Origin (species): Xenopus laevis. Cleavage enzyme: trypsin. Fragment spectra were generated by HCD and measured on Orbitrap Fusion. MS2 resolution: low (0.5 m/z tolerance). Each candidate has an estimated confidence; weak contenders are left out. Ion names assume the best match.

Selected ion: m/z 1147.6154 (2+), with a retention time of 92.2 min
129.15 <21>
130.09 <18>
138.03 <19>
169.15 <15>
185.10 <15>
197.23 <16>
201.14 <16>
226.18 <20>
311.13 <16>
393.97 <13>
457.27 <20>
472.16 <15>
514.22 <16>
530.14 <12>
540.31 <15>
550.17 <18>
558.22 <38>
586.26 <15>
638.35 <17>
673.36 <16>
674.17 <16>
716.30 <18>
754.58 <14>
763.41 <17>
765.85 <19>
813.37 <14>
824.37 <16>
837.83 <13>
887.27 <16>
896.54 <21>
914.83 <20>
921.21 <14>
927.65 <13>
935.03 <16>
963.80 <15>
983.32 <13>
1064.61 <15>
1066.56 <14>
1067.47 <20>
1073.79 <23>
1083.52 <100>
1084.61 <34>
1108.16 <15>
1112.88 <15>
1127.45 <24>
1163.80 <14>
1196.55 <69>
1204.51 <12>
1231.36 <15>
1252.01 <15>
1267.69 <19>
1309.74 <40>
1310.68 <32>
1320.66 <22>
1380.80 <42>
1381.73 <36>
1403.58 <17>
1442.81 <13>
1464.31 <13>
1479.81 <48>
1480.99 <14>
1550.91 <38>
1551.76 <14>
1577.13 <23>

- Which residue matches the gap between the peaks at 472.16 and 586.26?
  The observed gap, 114.10, agrees with the residue mass of asparagine (N), 114.04.

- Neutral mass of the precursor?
  2293.216 Da, obtained as 2 × (m/z − 1.00728).

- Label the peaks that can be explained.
  457.27 y4; 558.22 y5; 1083.52 y10; 1196.55 y11; 1309.74 y12; 1380.80 y13; 1479.81 y14; 1550.91 y15; 472.16 b5; 586.26 b6; 540.31 y5-H2O; 896.54 b10-H2O; 716.30 a8; 673.36 y6 or b7; 1066.56 y10-NH3 or y21-H2O²⁺; 1084.61 y10 iso1; 1310.68 y12 iso1; 1381.73 y13 iso1; 1480.99 y14 iso1; 1551.76 y15 iso1

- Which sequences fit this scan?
  SGMPVNSAAVAILPVTLDTPANR (near certain, 99%)